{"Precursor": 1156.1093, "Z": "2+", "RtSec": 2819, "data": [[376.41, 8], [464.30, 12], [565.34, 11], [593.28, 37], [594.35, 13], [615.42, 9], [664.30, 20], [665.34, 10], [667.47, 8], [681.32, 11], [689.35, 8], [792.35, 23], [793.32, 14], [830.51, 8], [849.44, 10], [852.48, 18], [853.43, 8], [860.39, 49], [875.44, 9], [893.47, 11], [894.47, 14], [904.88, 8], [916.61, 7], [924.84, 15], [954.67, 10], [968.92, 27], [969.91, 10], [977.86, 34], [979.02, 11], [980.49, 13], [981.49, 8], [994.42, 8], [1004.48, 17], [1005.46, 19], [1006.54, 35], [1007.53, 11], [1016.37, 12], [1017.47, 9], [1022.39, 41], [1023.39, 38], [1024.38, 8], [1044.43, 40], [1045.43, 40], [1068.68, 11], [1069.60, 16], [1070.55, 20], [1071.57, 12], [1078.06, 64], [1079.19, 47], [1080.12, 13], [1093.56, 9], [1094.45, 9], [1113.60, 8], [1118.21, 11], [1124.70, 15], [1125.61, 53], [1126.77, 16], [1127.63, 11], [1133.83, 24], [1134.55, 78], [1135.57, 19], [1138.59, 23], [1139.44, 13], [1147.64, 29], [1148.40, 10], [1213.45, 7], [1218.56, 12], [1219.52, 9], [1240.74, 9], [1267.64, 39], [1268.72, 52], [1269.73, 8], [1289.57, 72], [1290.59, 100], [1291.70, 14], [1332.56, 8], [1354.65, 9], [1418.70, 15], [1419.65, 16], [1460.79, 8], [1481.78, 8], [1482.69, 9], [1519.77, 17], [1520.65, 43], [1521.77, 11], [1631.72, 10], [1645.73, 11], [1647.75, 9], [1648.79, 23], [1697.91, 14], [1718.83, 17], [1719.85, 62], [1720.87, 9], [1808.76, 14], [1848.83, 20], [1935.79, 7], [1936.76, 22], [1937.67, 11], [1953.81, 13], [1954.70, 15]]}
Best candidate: [TMT6plex]-AYEAQTEPVLQYYQK[TMT6plex], carrying a sodium ion in place of a proton (+21.982 Da) at an undetermined site
Match confidence: 0.90
Alternative assignments: -
Protein: GTP:AMP phosphotransferase AK3, mitochondrial (Ak3, Q9WTP7) | Location: 175-189 | Taxon: Mus musculus | Neutral mass: 2310.204 Da
Ion assignments:
376.41  y1+
667.47  y3+
830.51  y4+
1267.64  y8+
1418.70  y9+
1519.77  y10+
1647.75  y11+
1718.83  y12+
860.39  y12++
464.30  b2+
593.28  b3+
664.30  b4+
792.35  b5+
893.47  b6+
1044.43  b7+
1240.74  b9+
1481.78  b11+
1935.79  b14+
875.44  b6-H2O+
565.34  a3+
594.35  b3+ isotope
665.34  b4+ isotope
793.32  b5+ isotope
1419.65  y9+ isotope
1482.69  b11+ isotope

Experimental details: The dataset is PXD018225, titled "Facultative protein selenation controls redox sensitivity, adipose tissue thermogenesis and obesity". The biological source of the sample is Mus musculus. Enzyme used for proteolysis: trypsin. The fragmentation method was CID, and the measurements were made on LTQ Orbitrap Velos. Fragment masses are of low resolution, good to about 0.5 m/z.